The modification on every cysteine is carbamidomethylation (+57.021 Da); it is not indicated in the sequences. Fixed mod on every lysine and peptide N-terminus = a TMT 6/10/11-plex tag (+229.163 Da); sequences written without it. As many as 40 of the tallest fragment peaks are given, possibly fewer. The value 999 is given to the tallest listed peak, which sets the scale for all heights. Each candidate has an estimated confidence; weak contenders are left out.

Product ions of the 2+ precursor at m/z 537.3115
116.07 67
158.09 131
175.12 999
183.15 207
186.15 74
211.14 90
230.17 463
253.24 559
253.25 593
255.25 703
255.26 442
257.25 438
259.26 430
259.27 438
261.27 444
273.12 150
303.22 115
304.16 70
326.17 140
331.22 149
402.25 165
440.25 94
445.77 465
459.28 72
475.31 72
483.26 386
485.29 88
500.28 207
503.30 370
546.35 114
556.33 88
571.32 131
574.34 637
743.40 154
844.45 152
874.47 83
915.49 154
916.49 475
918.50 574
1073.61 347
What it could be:
* TATAPLDR (confidence 0.99)
Share of listed intensity explained: 43%
Cleavages seen: 5 of 7
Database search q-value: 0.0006
Protein's organism: Mytilus galloprovincialis
Marked peaks:
  158.09 y1-NH3
  175.12 y1
  230.17 intact tag
  273.12 y2-NH3
  303.22 a1
  326.17 int(PLD)
  331.22 b1
  402.25 b2
  475.31 a3
  483.26 y4-NH3
  485.29 b3-H2O
  500.28 y4
  503.30 b3
  546.35 a4
  556.33 b4-H2O
  571.32 y5
  574.34 b4
  743.40 y7
  1073.61 precursor

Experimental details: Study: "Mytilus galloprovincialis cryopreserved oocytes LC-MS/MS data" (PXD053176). The analysed material came from Mytilus galloprovincialis. Recorded for this sample: material: oocytes; multiplexed conditions: seawater control, DMSO 1.5 M, ethylene glycol 1.5 M, each cryoprotectant with flash freezing or monitored slow freezing; fraction: 2. Proteins were digested with trypsin. What were the spectra measured on? LTQ Orbitrap Elite.